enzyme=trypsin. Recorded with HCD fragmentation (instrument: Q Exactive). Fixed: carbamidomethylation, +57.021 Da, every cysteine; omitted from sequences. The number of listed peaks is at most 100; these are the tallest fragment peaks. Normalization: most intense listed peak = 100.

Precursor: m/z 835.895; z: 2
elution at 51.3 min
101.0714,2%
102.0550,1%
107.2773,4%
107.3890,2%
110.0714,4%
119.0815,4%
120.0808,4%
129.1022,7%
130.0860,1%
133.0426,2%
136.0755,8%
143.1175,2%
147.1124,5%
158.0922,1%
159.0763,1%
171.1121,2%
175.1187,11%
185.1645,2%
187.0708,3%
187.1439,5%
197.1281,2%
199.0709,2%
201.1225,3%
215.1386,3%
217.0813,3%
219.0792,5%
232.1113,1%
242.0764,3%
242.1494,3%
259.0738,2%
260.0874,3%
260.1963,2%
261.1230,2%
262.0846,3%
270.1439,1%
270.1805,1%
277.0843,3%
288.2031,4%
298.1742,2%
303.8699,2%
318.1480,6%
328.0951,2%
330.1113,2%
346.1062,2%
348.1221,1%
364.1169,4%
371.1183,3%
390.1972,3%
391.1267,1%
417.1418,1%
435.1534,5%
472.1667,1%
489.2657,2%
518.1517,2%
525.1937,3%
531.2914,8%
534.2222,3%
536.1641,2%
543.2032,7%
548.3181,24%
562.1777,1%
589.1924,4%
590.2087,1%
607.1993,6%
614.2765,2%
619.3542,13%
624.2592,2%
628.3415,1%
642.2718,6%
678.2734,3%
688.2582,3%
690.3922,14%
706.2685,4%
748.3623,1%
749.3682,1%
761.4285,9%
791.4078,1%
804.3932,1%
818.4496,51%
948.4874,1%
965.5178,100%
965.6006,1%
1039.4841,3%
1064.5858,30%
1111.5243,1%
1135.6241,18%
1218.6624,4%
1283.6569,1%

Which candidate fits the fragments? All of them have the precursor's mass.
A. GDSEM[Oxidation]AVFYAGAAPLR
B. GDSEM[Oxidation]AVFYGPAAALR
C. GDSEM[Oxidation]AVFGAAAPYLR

Option C. Matched fragment ions of the b and y series: 10 for A, 10 for B and 14 for C.

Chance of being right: 99%
Ion assignments: 102.0550 (imm. E), 120.0808 (imm. F), 136.0755 (imm. Y), 143.1175 (internal AV-CO), 158.0922 (y1-NH3), 171.1121 (internal AV), 175.1187 (y1), 199.0709 (internal SE-H2O), 217.0813 (internal SE), 219.0792 (internal M[Oxidation]A), 242.0764 (b3-H2O), 259.0738 (internal EM[Oxidation]-H2O), 260.0874 (b3), 261.1230 (internal PY), 277.0843 (internal EM[Oxidation]), 288.2031 (y2), 318.1480 (internal M[Oxidation]AV), 330.1113 (internal EM[Oxidation]A-H2O), 346.1062 (internal SEM[Oxidation]-H2O), 348.1221 (internal EM[Oxidation]A), 364.1169 (internal SEM[Oxidation]), 371.1183 (b4-H2O), 435.1534 (internal SEM[Oxidation]A), 472.1667 (b5-CH4SO), 518.1517 (b5-H2O), 531.2914 (y4-NH3), 536.1641 (b5), 543.2032 (b6-CH4SO), 548.3181 (y4), 589.1924 (b6-H2O), 607.1993 (b6), 619.3542 (y5), 642.2718 (b7-CH4SO), 678.2734 (a7), 688.2582 (b7-H2O), 690.3922 (y6), 706.2685 (b7), 761.4285 (y7), 818.4496 (y8), 948.4874 (y9-NH3), 965.5178 (y9), 1064.5858 (y10), 1135.6241 (y11), 1218.6624 (y12-CH4SO)